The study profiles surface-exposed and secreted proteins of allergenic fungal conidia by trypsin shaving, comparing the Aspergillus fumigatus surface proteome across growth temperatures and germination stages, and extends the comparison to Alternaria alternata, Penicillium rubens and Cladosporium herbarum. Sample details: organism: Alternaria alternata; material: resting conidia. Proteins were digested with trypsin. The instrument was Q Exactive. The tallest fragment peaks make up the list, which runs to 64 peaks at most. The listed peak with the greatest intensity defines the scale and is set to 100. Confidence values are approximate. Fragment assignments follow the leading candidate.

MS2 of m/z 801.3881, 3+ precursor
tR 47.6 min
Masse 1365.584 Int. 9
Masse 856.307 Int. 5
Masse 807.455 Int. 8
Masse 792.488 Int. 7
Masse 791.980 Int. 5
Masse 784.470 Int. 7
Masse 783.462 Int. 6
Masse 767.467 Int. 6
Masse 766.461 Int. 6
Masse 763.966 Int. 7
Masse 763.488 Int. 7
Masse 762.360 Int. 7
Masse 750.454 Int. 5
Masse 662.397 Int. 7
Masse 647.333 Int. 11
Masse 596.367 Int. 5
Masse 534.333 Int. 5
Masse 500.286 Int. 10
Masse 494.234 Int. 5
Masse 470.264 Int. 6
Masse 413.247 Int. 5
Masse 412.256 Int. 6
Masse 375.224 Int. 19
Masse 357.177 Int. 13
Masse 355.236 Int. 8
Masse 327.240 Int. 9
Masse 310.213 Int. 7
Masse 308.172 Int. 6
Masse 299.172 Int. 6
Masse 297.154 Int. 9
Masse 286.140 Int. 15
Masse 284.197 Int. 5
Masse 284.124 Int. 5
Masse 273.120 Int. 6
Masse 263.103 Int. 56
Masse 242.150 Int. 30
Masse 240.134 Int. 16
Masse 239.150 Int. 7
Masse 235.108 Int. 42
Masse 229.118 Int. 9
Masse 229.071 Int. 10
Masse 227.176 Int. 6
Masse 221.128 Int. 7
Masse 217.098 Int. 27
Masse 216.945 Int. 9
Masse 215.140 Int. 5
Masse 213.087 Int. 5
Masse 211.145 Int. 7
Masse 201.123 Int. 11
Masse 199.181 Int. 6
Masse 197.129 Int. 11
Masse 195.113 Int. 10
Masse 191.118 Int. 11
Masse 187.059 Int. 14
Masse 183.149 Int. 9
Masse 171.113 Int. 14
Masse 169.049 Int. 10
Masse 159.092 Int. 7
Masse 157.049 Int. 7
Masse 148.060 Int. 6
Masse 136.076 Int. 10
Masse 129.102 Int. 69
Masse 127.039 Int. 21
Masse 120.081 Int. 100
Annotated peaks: Imm-F at 120.081 | b2 at 263.103 | a2 at 235.108 | internal LGA at 242.150 | y3 at 375.224 | internal DLG at 286.140 | internal DLGA at 357.177 | y6 at 647.333 | y13 at 1365.584 | y2-H2O at 229.118 | internal LGAL at 355.236 | y7 at 762.360 | internal GLH at 308.172 | internal SGQ at 273.120 | y1 at 148.060 | internal GQKV at 413.247 | internal LLG at 284.197
Candidates, best first:
#1 FDLGALLGLHGESSQDDSGQKVE [90%]
Modified residues: none
Molecular formula: C102H160N28O39
Theoretical neutral mass: 2401.1397 Da
Bonds covered: 6 of 22
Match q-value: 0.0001
Measured neutral mass: 2401.142 Da